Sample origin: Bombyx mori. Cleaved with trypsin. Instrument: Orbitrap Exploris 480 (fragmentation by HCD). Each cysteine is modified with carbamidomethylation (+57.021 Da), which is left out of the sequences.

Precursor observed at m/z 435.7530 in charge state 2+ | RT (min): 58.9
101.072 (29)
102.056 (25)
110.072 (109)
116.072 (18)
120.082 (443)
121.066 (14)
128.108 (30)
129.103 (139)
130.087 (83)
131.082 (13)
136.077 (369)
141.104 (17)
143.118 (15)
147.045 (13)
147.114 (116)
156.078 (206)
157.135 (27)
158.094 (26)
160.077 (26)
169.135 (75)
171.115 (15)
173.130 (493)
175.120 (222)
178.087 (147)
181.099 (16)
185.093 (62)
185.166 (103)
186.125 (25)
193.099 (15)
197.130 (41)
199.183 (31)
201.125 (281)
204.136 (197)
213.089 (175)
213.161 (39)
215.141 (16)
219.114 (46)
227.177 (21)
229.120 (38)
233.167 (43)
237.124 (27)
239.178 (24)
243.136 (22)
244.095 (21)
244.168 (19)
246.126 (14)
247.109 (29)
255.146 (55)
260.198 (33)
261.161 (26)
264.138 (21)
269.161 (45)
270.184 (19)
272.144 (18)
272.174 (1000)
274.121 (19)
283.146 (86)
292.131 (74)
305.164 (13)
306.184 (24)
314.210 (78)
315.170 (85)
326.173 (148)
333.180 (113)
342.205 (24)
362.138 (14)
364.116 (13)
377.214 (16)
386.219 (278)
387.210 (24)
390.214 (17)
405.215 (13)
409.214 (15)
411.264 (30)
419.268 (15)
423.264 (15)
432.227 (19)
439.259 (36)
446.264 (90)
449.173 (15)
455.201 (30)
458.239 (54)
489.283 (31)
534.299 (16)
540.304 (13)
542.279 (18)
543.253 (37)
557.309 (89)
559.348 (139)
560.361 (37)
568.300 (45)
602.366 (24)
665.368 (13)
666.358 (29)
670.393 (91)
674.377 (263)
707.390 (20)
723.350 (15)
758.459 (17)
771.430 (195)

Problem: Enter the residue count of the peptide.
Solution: The peptide has 8 residues.

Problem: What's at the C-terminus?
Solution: Lysine (K)

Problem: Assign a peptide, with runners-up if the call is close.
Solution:
  VPDLIEGK (prob. 0.99)

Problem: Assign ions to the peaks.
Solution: 102.056 (Imm-E); 129.103 (y1-H2O); 130.087 (y1-NH3); 147.114 (y1); 169.135 (a2); 186.125 (y2-H2O); 197.130 (b2); 204.136 (y2); 315.170 (y3-H2O); 326.173 (internal-PDL); 333.180 (y3); 342.205 (internal-DLI); 377.214 (y7-H2O 2+); 386.219 (y7 2+); 439.259 (internal-PDLI); 446.264 (y4); 559.348 (y5); 568.300 (internal-PDLIE); 674.377 (y6); 771.430 (y7)
Probably co-isolated: SLLVADPR/2 at m/z 435.76, with 175.120 (y1); 201.125 (b2); 272.174 (y2); 314.210 (b3); 458.239 (y4); 557.309 (y5); 670.393 (y6)